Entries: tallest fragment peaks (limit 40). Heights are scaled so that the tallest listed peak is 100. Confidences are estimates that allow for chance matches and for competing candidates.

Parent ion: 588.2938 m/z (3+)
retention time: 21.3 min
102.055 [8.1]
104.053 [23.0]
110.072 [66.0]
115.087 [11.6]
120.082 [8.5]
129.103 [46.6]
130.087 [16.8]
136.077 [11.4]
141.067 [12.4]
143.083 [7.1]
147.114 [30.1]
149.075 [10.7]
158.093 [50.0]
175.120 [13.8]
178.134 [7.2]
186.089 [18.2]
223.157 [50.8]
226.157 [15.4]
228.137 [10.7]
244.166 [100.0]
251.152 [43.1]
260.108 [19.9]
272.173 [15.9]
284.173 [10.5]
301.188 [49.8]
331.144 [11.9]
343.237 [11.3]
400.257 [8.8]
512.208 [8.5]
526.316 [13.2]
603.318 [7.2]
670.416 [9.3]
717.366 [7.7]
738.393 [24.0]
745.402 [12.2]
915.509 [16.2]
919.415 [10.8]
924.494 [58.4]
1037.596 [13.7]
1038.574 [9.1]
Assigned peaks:
102.055: imm. E
104.053: imm. M
129.103: y1-H2O
130.087: y1-NH3
147.114: y1
158.093: a2
186.089: b2
226.157: y2-H2O
244.166: y2
343.237: y3
670.416: y6
Rank 1: NATGM(+15.99)KEDETDIVVPK (0.90)
Modifications: oxidation on M5
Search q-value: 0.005
Protein: Inner membrane assembly complex subunit 22 (INA22, P40576)
Protein positions: 117-132
Organism: Saccharomyces cerevisiae
Neutral mass: 1761.860 Da

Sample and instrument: The sample under study is from Saccharomyces cerevisiae. Conditions of this sample: material: mitochondria; genotype: fmp40 deletion; method: Orbitrap Exploris 480, DDA positive mode. Protein digestion was performed with trypsin. The fragmentation method was HCD.